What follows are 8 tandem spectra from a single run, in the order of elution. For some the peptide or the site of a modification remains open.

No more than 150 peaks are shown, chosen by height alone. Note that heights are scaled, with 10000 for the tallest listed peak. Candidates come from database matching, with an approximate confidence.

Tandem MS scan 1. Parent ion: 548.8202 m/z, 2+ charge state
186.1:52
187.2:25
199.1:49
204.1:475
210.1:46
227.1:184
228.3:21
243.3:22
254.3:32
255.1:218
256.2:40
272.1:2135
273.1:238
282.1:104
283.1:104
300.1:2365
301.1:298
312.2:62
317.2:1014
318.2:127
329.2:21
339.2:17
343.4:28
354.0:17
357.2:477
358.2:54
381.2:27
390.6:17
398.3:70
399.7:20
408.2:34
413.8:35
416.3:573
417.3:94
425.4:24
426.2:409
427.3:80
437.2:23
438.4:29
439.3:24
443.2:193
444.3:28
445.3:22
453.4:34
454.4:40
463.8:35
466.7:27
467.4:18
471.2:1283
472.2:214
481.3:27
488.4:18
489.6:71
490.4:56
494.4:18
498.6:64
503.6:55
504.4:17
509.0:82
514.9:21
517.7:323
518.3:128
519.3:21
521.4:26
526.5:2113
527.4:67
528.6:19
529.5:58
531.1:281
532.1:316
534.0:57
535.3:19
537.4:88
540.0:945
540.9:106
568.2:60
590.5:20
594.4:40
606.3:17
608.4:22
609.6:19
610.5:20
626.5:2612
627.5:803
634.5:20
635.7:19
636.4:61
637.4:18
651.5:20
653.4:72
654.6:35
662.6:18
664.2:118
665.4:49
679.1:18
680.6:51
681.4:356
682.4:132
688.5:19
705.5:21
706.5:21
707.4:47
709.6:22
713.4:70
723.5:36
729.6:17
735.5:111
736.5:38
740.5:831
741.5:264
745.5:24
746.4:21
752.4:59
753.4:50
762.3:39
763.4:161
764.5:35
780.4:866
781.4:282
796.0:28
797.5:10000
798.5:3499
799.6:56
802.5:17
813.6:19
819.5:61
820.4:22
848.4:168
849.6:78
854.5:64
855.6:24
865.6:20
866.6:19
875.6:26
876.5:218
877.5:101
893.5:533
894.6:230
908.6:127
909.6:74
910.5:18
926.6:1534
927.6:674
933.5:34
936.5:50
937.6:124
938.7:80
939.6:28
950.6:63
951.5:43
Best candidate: (+57.02)-LEGNPIVLGK
Est. probability: 70%
Competing matches: none
Observed mass: 1095.626 Da
Fragment assignments: 797.5 = y8, 798.5 = y8 13C, 626.5 = y6, 300.1 = b2, 272.1 = a2, 926.6 = y9, 471.2 = b4, 317.2 = y3, 540.0 = parent-H2O^2, 780.4 = b7, 740.5 = y7, 627.5 = y6 13C, 927.6 = y9 13C, 416.3 = y4, 893.5 = b8, 357.2 = b3, 204.1 = y2, 681.4 = b6, 781.4 = b7 13C, 741.5 = y7 13C, 894.6 = b8 13C, 876.5 = b8-NH3, 472.2 = b4 13C, 682.4 = b6 13C, 877.5 = b8-NH3 13C, 417.3 = y4 13C, 358.2 = b3 13C

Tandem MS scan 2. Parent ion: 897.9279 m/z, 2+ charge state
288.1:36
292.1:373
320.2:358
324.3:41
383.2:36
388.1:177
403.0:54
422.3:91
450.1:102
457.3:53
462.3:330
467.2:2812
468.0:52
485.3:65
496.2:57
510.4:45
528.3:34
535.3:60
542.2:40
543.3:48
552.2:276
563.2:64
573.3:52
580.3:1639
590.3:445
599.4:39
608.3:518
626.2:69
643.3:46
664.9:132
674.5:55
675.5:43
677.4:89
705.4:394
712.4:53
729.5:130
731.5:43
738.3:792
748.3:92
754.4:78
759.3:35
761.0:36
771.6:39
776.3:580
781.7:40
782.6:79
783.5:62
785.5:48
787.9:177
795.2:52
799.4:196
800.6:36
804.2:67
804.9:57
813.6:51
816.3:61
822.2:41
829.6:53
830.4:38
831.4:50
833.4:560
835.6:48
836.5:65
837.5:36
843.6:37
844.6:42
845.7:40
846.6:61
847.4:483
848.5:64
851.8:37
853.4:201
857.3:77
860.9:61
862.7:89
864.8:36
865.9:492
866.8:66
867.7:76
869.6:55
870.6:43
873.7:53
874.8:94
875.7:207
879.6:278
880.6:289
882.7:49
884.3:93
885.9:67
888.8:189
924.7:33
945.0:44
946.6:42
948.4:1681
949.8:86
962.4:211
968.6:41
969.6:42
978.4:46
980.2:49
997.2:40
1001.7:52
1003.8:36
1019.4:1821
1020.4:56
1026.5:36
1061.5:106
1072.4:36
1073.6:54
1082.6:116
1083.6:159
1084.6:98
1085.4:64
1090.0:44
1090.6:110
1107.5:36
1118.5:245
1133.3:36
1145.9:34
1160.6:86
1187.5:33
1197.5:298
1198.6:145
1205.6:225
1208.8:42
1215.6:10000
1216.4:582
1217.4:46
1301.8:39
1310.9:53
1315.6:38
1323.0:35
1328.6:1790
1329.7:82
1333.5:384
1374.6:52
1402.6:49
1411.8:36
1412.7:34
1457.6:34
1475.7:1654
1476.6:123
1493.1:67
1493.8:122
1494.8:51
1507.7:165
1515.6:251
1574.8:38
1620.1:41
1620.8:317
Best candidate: (+57.02)-YVM(+15.99)LPVADQDQC(+71.04)IR
Est. probability: 85%
Competing matches: none
Molecular formula: C76H123N21O25S2
Theoretical neutral mass: 1793.8440 Da
From protein: Haptoglobin (HP, P00738)
Protein's organism: Homo sapiens
Observed mass: 1793.841 Da
Fragment assignments: 1215.6 = y10, 467.2 = b3, 1019.4 = y8, 1328.6 = y11, 948.4 = y7, 1475.7 = y12, 580.3 = b4, 738.3 = y12^2, 1216.4 = y10 13C, 776.3 = b6, 833.4 = y6, 608.3 = y10^2, 847.4 = b7, 590.3 = y4, 705.4 = y5, 1333.5 = b11, 292.1 = a2, 320.2 = b2, 462.3 = y3, 1620.8 = b13, 1197.5 = y10-H2O, 552.2 = a4, 1118.5 = y9, 1205.6 = b10, 962.4 = b8, 1476.6 = y12 13C, 1329.7 = y11 13C, 848.5 = b7 13C, 1020.4 = y8 13C, 468.0 = b3 13C

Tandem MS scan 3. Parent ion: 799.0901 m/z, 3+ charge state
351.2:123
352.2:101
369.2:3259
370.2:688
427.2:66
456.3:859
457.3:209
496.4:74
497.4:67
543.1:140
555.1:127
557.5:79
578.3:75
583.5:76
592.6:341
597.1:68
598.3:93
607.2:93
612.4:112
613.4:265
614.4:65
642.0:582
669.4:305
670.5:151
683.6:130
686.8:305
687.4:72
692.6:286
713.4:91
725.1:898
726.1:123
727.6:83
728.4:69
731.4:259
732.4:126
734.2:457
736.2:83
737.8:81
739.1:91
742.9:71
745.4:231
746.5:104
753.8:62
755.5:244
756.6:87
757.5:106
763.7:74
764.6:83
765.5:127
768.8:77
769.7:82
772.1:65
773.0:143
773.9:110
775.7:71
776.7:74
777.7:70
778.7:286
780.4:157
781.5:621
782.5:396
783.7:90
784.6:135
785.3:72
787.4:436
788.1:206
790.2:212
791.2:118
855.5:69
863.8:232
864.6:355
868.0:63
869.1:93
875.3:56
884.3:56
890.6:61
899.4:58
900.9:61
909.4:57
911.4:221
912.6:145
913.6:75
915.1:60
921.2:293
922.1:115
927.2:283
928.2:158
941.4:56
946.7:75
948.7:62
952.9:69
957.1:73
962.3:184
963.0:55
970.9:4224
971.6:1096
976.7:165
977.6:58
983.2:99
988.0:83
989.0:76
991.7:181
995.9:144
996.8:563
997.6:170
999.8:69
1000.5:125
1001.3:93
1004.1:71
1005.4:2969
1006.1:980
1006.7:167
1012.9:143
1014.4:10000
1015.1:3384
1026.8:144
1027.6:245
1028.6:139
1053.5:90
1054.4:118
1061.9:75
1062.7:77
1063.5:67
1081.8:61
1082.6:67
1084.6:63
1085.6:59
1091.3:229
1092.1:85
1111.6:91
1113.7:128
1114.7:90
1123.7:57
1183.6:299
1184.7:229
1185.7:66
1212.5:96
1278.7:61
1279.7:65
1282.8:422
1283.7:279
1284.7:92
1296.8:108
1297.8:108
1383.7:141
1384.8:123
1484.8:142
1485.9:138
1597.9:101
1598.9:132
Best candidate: (+57.02)-DTLTSRPAQGVVTTLENVSPPR
Est. probability: 60%
Competing matches: D(+57.02)TLTSRPAQGVVTTLENVSPPR (5%)
The peaks do not settle the modification site.
Observed mass: 2394.248 Da
Fragment assignments, taking the likeliest candidate: 1014.4 = b19^2, 970.9 = b18^2, 369.2 = y3, 1005.4 = y19^2 or b19-H2O^2, 456.3 = y4, 370.2 = y3 13C, 642.0 = b12^2, 1282.8 = b12, 592.6 = b11^2, 669.4 = y6, 1183.6 = b11, 921.2 = b17^2, 692.6 = b13^2, 1283.7 = b12 13C, 731.4 = b6, 1027.6 = b9, 863.8 = b16^2, 1184.7 = b11 13C, 911.4 = y8, 457.3 = y4 13C, 670.5 = y6 13C, 912.6 = y8 13C, 1028.6 = b9 13C, 732.4 = b6 13C

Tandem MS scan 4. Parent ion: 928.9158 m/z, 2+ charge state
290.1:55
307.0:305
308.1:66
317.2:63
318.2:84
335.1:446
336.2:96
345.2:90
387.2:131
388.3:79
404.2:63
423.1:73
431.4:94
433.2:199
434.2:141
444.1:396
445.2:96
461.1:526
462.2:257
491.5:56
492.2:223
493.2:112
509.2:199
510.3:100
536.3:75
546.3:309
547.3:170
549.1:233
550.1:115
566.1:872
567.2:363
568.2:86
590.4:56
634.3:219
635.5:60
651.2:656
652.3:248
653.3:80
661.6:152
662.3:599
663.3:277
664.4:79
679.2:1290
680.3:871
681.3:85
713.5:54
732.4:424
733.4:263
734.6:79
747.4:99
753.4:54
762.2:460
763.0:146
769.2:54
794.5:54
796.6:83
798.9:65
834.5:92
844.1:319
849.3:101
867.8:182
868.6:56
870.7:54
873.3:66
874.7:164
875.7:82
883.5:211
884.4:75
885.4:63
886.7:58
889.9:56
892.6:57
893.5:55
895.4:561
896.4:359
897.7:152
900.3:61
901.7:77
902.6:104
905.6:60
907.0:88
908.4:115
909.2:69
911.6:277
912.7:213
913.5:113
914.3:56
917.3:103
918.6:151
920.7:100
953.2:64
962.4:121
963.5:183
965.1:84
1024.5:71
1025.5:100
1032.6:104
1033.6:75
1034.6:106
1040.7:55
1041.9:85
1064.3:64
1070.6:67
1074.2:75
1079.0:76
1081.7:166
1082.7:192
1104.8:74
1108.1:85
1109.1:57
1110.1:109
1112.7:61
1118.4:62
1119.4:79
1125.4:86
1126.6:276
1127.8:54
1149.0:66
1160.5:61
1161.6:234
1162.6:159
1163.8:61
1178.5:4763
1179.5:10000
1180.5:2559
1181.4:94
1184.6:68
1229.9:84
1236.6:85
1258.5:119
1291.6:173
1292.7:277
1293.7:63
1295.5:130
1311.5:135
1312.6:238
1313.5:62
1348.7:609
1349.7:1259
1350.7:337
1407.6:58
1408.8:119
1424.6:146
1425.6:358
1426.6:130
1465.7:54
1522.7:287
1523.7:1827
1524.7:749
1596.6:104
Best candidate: (+57.02)-NYC(+71.04)GLPGEYWLGNDK
Est. probability: 70%
Competing matches: none
Observed mass: 1855.817 Da
Fragment assignments: 1178.5 = y10, 679.2 = b5, 566.1 = b4, 651.2 = a5, 1348.7 = y12, 662.3 = b5-NH3, 895.4 = y7, 335.1 = b2, 732.4 = y6, 567.2 = b4 13C, 896.4 = y7 13C, 546.3 = y5, 307.0 = a2, 1522.7 = y13, 663.3 = b5-NH3 13C, 733.4 = y6 13C, 1161.6 = y10-NH3, 549.1 = b4-NH3, 492.2 = b3-NH3, 1162.6 = y10-NH3 13C, 550.1 = b4-NH3 13C

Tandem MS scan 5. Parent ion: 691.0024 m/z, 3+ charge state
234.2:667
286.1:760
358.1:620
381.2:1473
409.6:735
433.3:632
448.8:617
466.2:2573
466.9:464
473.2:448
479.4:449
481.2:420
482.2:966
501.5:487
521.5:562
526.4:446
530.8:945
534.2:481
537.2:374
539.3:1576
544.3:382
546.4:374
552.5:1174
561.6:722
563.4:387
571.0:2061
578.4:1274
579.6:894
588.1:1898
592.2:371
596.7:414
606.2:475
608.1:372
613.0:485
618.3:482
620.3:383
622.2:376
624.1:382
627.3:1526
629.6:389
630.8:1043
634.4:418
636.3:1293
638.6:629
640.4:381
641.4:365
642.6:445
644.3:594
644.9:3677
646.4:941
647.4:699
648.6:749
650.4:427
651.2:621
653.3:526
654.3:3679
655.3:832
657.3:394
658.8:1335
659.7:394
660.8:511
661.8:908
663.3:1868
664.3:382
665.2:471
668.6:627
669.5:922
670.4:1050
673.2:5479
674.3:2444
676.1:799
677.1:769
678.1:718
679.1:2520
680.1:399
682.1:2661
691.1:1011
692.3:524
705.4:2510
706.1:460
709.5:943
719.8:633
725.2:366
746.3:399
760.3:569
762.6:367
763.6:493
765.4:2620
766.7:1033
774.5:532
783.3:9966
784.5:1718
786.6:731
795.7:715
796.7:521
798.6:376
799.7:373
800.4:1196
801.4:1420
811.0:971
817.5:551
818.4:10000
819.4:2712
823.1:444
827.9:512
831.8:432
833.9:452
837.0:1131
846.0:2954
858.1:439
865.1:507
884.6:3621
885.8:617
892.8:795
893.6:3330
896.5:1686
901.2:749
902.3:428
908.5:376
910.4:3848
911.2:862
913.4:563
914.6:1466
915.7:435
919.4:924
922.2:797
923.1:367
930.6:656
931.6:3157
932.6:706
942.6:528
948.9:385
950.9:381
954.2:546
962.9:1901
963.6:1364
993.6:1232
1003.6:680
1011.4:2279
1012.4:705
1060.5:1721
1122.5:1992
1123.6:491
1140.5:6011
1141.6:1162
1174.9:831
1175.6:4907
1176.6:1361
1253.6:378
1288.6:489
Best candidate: (+57.02)-LDFTGNLIEDIEDGTFSK
Est. probability: 45%
Competing matches: LD(+57.02)FTGNLIEDIEDGTFSK (15%)
The peaks do not settle the modification site.
Observed mass: 2069.985 Da
Fragment assignments, taking the likeliest candidate: 818.4 = b7, 783.3 = y7, 1140.5 = y10, 1175.6 = b10, 910.4 = b16-H2O^2, 654.3 = y6, 644.9 = b11^2, 884.6 = y16-H2O^2, 893.6 = y16^2, 931.6 = b8, 846.0 = b15^2, 819.4 = b7 13C, 765.4 = y7-H2O, 705.4 = b6, 1011.4 = y9, 571.0 = y10^2, 1122.5 = y10-H2O, 962.9 = b17^2, 1060.5 = b9, 784.5 = y7 13C, 896.5 = y8, 539.3 = y5, 627.3 = y11^2, 381.2 = y3, 801.4 = b7-NH3, 1176.6 = b10 13C, 800.4 = b7-H2O, 1141.6 = y10 13C, 837.0 = b15-H2O^2, 811.0 = y15-H2O^2, 482.2 = y4, 530.8 = b9^2, 709.5 = b12^2, 919.4 = b16^2, 655.3 = y6 13C, 286.1 = b2, 932.6 = b8 13C, 1012.4 = y9 13C, 234.2 = y2, 433.3 = b3, 1123.6 = y10-H2O 13C, 1288.6 = b11, 534.2 = b4, 950.9 = y17^2, 1253.6 = y11

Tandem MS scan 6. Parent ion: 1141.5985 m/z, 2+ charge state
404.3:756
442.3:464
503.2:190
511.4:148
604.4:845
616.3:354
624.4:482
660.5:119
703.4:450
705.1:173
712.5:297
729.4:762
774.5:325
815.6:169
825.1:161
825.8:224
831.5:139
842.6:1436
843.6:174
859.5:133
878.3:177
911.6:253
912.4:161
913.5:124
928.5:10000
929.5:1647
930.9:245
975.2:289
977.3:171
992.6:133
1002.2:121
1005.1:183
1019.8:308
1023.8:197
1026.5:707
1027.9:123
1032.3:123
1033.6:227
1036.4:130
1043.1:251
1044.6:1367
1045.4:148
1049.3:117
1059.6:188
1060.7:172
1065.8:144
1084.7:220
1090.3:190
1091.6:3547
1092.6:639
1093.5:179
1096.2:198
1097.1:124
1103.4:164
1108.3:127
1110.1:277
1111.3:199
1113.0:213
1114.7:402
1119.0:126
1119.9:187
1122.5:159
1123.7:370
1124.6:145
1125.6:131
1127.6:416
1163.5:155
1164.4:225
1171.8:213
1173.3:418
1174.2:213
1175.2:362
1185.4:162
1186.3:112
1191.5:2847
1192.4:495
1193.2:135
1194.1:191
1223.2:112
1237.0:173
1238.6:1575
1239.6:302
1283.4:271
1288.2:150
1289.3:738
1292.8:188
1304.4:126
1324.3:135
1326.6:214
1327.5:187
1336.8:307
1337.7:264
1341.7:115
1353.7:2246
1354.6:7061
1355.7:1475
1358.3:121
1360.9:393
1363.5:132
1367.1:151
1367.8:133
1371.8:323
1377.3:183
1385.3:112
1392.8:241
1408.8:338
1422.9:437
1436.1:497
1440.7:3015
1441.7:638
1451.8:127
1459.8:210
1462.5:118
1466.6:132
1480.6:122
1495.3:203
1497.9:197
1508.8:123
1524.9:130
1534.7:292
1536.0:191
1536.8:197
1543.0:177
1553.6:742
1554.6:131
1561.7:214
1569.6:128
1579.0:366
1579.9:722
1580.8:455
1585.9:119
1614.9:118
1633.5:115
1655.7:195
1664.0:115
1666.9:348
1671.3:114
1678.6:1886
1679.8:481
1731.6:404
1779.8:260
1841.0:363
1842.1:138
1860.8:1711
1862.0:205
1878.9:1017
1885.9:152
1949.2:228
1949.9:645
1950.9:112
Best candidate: (+57.02)-ATLVC(+71.04)LISDFYPGAVTVAWK
Est. probability: 75%
Competing matches: none
Observed mass: 2281.182 Da
Fragment assignments: 928.5 = y9, 1354.6 = b11, 1091.6 = y10, 1440.7 = y13, 1191.5 = b10, 1353.7 = y12, 1678.6 = b15, 1860.8 = b17-H2O, 1238.6 = y11, 1355.7 = b11 13C, 842.6 = b7, 1044.6 = b9, 1878.9 = b17, 604.4 = y5, 729.4 = b6, 404.3 = y3, 1579.9 = b14, 1026.5 = b9-H2O, 1949.9 = b18, 1092.6 = y10 13C, 1441.7 = y13 13C, 1192.4 = b10 13C, 1679.8 = b15 13C, 442.3 = b4, 1580.8 = b14 13C, 703.4 = y6, 1841.0 = y16, 616.3 = b5, 1666.9 = y15, 774.5 = y7, 1239.6 = y11 13C, 1779.8 = b16, 1561.7 = b14-H2O, 1326.6 = a11, 1862.0 = b17-H2O 13C, 843.6 = b7 13C, 1045.4 = b9 13C, 1842.1 = y16 13C, 1950.9 = b18 13C

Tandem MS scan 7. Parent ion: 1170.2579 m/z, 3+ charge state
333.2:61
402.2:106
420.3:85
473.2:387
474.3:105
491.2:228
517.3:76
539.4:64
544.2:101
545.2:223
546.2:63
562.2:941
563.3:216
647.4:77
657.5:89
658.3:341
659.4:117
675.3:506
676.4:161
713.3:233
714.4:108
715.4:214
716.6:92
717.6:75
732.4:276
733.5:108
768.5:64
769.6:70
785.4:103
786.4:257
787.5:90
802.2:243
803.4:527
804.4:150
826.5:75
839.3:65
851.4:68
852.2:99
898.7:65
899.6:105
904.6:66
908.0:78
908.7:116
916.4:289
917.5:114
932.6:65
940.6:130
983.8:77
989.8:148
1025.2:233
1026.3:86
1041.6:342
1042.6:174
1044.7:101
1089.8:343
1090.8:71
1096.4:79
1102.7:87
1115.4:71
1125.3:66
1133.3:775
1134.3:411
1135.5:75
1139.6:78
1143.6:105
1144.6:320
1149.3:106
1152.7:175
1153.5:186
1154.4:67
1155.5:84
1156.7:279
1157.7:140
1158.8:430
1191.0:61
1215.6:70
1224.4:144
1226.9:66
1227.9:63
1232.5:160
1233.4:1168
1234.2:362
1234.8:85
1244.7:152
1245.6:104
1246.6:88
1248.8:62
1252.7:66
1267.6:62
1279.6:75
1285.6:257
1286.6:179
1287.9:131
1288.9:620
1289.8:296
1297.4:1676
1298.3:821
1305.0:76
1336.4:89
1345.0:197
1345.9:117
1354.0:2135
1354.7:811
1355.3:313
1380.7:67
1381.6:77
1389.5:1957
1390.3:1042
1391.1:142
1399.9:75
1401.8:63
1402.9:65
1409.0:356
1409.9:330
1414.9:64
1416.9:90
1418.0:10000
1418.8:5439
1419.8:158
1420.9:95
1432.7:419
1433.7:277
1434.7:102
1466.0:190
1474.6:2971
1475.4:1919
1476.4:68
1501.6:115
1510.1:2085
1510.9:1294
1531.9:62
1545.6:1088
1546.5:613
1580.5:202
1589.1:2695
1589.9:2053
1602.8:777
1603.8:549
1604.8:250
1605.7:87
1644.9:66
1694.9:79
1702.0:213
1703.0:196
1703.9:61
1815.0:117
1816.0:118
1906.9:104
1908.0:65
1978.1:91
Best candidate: (+57.02)-FQSAAIGALQEASEAYLVGLFEDTNLC(+71.04)AIHAK
Est. probability: 65%
Competing matches: none
Observed mass: 3507.752 Da
Fragment assignments: 1418.0 = y26^2, 1474.6 = y27^2, 1589.1 = y30^2, 1354.0 = y24^2, 1510.1 = y28^2, 1389.5 = y25^2, 1297.4 = y23^2, 1233.4 = y22^2, 1545.6 = y29^2 or y13, 562.2 = b5, 1602.8 = y14, 1133.3 = y20^2, 1603.8 = y14 13C, 803.4 = b8, 675.3 = b6, 1432.7 = y12, 473.2 = b4-H2O, 1089.8 = y19^2, 1041.6 = y9, 658.3 = b6-NH3, 916.4 = b9, 1433.7 = y12 13C, 732.4 = b7, 786.4 = b8-NH3, 1285.6 = y11, 713.3 = y6, 1025.2 = y18^2, 491.2 = b4, 545.2 = b5-NH3, 563.3 = b5 13C, 1702.0 = y15, 1703.0 = y15 13C, 1286.6 = y11 13C, 1042.6 = y9 13C, 676.4 = b6 13C, 804.4 = b8 13C, 659.4 = b6-NH3 13C, 917.5 = b9 13C, 733.5 = b7 13C, 714.4 = y6 13C, 474.3 = b4-H2O 13C, 787.5 = b8-NH3 13C, 546.2 = b5-NH3 13C

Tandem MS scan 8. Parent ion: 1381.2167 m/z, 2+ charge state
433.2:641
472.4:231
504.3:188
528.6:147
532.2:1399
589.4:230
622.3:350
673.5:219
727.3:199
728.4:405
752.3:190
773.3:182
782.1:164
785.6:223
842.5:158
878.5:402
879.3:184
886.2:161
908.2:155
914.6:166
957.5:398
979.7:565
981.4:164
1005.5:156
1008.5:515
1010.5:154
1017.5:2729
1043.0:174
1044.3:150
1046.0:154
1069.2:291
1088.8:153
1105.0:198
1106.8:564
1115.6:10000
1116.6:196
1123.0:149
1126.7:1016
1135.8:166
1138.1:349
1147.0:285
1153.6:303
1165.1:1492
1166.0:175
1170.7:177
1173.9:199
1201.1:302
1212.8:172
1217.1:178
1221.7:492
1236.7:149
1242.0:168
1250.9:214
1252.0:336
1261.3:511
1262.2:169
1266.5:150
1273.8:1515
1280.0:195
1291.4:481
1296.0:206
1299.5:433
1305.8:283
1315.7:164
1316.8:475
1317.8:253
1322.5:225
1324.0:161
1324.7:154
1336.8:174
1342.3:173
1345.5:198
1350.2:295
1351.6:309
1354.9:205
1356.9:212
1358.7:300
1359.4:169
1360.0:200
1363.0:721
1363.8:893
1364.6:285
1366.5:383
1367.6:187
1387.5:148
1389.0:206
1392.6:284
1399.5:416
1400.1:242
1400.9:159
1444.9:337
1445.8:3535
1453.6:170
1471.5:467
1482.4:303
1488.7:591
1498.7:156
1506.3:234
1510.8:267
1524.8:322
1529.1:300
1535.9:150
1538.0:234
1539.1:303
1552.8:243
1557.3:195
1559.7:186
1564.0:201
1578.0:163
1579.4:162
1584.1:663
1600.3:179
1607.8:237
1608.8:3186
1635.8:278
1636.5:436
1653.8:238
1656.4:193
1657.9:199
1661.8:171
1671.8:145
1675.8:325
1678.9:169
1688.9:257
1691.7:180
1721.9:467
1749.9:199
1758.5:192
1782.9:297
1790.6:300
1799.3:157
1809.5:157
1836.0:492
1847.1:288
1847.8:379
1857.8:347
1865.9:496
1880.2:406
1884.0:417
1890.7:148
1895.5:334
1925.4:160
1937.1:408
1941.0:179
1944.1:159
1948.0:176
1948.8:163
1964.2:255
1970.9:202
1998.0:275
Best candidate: (+57.02)-FDLVPVPTNLYGDFFTGDAYVILK
Est. probability: 75%
Competing matches: none
Observed mass: 2760.419 Da
Fragment assignments: 1115.6 = y20^2, 1445.8 = y13, 1608.8 = y14, 1017.5 = y18^2, 1273.8 = y11, 1165.1 = y21^2, 532.2 = b4, 1126.7 = y10, 433.2 = b3, 1488.7 = b13, 979.7 = y9, 1865.9 = b16-H2O, 1221.7 = y22^2, 1836.0 = y16, 1316.8 = b11, 1721.9 = y15, 1884.0 = b16, 1937.1 = y17, 728.4 = b6, 878.5 = y8, 1153.6 = b10, 1782.9 = b15, 1635.8 = b14, 1317.8 = b11 13C, 472.4 = y4, 879.3 = y8 13C

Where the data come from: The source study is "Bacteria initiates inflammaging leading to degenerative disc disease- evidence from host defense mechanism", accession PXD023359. The sample was prepared from Homo sapiens. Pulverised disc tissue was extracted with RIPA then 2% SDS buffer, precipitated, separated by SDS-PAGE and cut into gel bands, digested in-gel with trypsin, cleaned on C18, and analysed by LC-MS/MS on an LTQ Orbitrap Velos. The sample: clinical group: degenerated disc. Protease for the digest: trypsin. These are CID spectra acquired on LTQ Orbitrap Velos. Fragment masses are of low resolution, good to about 0.5 m/z.